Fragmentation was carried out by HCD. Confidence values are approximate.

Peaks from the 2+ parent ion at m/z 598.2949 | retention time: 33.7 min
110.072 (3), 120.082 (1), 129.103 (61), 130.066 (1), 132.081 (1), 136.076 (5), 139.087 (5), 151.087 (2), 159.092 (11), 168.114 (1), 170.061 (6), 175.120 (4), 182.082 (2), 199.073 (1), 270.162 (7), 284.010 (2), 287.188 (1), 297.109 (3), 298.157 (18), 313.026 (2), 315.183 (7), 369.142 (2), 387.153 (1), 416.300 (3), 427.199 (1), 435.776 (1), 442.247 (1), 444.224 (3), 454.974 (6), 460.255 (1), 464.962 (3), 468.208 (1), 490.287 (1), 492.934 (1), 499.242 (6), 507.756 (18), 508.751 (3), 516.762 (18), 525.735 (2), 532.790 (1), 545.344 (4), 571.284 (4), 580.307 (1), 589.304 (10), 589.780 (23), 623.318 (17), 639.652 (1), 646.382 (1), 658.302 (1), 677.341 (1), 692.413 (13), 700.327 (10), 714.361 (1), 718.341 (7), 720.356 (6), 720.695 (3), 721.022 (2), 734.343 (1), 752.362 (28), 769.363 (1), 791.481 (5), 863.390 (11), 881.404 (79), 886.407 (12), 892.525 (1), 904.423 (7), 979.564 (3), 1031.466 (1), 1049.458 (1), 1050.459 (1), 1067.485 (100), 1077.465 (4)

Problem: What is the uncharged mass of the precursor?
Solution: It comes to 1194.575 Da, via (m/z − 1.00728) × 2.

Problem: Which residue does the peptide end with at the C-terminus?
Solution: Y = tyrosine.

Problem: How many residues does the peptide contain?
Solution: A total of 9 residues.

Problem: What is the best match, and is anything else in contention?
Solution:
1. KWEEGRIDY - firm, 99%

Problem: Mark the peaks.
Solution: 182.082 y1 | 297.109 y2 | 623.318 y5 | 752.362 y6 | 881.404 y7 | 1067.485 y8 | 315.183 b2 | 444.224 b3 | 507.756 b8++ | 734.343 y6-H2O | 863.390 y7-H2O | 1050.459 y8-NH3 | 525.735 y8-NH3++ | 298.157 b2-NH3 | 427.199 b3-NH3 | 769.363 b6-NH3 | 499.242 b8-NH3++ | 287.188 a2 | 589.780 prec-NH3++ | 136.076 Imm-Y | 159.092 Imm-W

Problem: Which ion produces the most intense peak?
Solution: At m/z 1067.485 the ion is y8, which denotes the last 8 residues (WEEGRIDY), charge 1+.

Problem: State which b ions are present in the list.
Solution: b2, b3 and b8.